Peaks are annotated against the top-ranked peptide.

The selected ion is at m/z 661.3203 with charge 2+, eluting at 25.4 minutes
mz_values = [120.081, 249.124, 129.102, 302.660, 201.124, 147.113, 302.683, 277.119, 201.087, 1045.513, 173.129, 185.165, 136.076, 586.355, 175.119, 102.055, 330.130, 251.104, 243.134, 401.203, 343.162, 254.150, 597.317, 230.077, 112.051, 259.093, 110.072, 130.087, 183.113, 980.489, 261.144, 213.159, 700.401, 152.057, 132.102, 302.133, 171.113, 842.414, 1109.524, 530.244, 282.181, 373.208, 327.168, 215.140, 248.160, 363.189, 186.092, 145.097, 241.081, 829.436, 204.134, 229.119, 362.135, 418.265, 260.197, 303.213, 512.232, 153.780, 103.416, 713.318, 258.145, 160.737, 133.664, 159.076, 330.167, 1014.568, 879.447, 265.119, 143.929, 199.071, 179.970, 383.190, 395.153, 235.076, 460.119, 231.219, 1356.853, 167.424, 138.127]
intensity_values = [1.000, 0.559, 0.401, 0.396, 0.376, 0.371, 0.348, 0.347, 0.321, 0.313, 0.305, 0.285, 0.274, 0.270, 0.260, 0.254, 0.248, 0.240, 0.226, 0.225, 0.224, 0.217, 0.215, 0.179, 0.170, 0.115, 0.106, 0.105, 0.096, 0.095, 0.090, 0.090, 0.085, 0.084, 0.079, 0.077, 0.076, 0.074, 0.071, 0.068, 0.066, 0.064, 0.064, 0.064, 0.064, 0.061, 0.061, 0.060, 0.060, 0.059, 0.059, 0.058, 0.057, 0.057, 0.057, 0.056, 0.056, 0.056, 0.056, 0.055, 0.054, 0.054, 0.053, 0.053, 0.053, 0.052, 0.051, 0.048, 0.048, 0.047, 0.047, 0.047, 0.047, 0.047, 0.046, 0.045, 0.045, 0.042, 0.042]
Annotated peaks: y1+ +K 147.113, y2+ +I 260.197, y4+ +GT 418.265, y6+ +PA 586.355, y7+ +N 700.401, y8+ +E 829.436, y10+ +ES 1045.513, b2+ +FE 277.119, y1-H2O+ 129.102, y1-NH3+ 130.087, a2+ 249.124, internal-PAGT 327.168, E immonium 102.055, F immonium 120.081
Best hit: FEESENPAGTIK (0.99)
Modified residues: none; Chemical formula: C57H88N14O22; Intensity explained: 34%; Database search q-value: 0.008

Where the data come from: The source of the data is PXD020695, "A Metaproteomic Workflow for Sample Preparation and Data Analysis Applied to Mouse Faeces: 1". Experimental condition: organism: mouse gut metagenome; material: faeces. enzyme=trypsin. Instrument = Q Exactive HF; fragmentation = HCD.